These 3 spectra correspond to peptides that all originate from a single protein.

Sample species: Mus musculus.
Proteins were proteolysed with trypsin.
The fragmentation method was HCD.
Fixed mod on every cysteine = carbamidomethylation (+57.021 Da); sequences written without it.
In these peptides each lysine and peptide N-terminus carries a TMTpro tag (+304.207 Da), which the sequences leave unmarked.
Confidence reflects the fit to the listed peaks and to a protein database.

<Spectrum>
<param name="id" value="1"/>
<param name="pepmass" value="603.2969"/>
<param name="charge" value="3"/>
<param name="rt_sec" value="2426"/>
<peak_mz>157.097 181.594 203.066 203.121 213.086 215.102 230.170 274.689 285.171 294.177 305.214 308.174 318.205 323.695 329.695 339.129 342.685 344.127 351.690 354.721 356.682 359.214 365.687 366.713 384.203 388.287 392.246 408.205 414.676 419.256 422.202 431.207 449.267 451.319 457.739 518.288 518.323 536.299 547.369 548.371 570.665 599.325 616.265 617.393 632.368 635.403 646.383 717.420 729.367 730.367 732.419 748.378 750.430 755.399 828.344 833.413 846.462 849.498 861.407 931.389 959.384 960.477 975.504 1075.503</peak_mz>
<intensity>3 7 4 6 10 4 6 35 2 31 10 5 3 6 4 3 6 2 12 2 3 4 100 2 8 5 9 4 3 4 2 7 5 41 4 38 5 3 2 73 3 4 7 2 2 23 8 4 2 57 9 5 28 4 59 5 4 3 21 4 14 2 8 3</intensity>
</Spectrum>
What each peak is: 203.066 [internal DS], 213.086 [internal PD], 215.102 [internal VD], 274.689 [y2^2], 305.214 [whole tag], 318.205 [y3^2], 344.127 [internal PDM], 366.713 [y4-H2O^2], 392.246 [b1], 449.267 [b2], 451.319 [y1], 518.288 [b3-H3PO4], 548.371 [y2], 616.265 [b3], 617.393 [y3-H2O], 635.403 [y3], 730.367 [b5-H3PO4], 732.419 [y4-H2O], 750.430 [y4], 828.344 [b5], 849.498 [y5], 861.407 [b6-H3PO4], 931.389 [a6], 959.384 [b6], 960.477 [b7-H3PO4], 1075.503 [b8-H3PO4]
Candidates, best first:
* SGS[Phospho]PDMVDSPK | high, 99%

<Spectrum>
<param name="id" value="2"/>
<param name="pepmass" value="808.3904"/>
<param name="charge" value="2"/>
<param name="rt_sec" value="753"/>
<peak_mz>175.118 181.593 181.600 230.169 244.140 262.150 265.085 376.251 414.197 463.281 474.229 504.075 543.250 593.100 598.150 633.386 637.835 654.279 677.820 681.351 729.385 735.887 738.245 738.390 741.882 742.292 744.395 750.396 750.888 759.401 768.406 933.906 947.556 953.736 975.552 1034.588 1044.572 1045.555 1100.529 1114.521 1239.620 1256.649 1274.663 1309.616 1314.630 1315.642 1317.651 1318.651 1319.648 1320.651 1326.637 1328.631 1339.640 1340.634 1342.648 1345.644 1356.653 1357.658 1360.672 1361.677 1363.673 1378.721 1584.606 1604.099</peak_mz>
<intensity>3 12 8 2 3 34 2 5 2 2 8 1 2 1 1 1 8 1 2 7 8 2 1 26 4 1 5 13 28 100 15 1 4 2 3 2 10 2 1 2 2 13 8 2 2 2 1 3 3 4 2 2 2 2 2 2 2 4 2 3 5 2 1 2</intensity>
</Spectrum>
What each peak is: 175.118 [y1], 244.140 [y2-H2O], 262.150 [y2], 376.251 [b1], 463.281 [b2], 474.229 [y4], 543.250 [y5-H3PO4], 633.386 [b4], 677.820 [b10^2], 759.401 [parent-H3PO4^2], 947.556 [a7], 975.552 [b7], 1044.572 [b8-H3PO4], 1256.649 [b10-H3PO4]
Candidates, best first:
* ASGLGRES[Phospho]PDSR | high, 98%

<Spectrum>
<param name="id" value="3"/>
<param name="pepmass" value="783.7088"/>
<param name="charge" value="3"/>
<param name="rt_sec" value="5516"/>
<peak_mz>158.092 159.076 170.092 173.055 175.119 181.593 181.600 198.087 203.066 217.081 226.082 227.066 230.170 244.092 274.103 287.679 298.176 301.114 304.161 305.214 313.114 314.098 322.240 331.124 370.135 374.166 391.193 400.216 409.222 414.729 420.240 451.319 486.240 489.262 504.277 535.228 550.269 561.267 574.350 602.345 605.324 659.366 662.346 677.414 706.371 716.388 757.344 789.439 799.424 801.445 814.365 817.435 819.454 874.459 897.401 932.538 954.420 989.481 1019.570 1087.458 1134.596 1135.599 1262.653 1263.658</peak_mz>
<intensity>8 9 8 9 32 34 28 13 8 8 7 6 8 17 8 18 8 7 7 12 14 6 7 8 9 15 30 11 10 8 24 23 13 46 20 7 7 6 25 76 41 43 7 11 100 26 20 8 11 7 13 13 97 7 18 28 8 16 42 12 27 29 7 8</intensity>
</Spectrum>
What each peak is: 158.092 [y1-NH3], 159.076 [internal GT], 173.055 [internal GD], 175.119 [y1], 203.066 [internal DS], 217.081 [internal SE], 244.092 [internal DQ], 274.103 [internal TGD], 301.114 [internal GDQ], 304.161 [y2], 305.214 [whole tag], 313.114 [internal QDS-H2O], 331.124 [internal QDS], 374.166 [y3-NH3], 391.193 [y3], 420.240 [b1], 489.262 [b2-H3PO4], 504.277 [y4], 602.345 [b3-H3PO4], 605.324 [y5], 659.366 [b4-H3PO4], 706.371 [y6], 716.388 [b5-H3PO4], 757.344 [b4], 801.445 [y7-H2O], 814.365 [b5], 817.435 [b6-H3PO4], 819.454 [y7], 874.459 [b7-H3PO4], 897.401 [b6-H2O], 932.538 [y8], 954.420 [b7-H2O], 989.481 [b8-H3PO4], 1019.570 [y9], 1087.458 [b8], 1134.596 [y10], 1135.599 [y10 M+1], 1262.653 [y11], 1263.658 [y11 M+1]
Candidates, best first:
* DS[Phospho]IGGTGDQDSLLTTLSER | high, 99%

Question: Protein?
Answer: Unconventional myosin-XVIIIa (Myo18a, A0A4Y5WWJ7).